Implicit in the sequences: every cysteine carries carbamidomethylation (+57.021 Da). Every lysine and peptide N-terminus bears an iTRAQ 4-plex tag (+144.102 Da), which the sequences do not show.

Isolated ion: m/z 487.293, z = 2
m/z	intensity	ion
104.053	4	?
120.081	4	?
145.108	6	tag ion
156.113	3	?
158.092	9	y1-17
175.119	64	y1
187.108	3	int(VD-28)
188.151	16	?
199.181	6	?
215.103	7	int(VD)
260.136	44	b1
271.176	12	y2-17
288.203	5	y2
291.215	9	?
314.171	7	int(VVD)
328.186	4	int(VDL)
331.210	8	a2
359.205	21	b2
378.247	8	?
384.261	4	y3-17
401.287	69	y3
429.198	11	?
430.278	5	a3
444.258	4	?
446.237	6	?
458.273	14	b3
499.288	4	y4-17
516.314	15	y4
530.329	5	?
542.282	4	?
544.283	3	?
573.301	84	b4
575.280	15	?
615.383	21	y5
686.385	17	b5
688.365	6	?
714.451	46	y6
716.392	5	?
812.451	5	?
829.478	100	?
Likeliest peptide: DVVDLIR [firm, 98%]
Theoretical neutral mass: 972.5726 Da
Intensity explained: 69%
Bonds covered: 6 of 6
Precursor neutral mass: 972.571 Da
Order taken from the database: none

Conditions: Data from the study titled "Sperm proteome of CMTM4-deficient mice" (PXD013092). The biological material was derived from Mus musculus. Experimental condition: material: sperm; itraq mix: Cmtm4 knockout and wild type. Proteolytic enzyme: trypsin. MS/MS acquired on Q Exactive.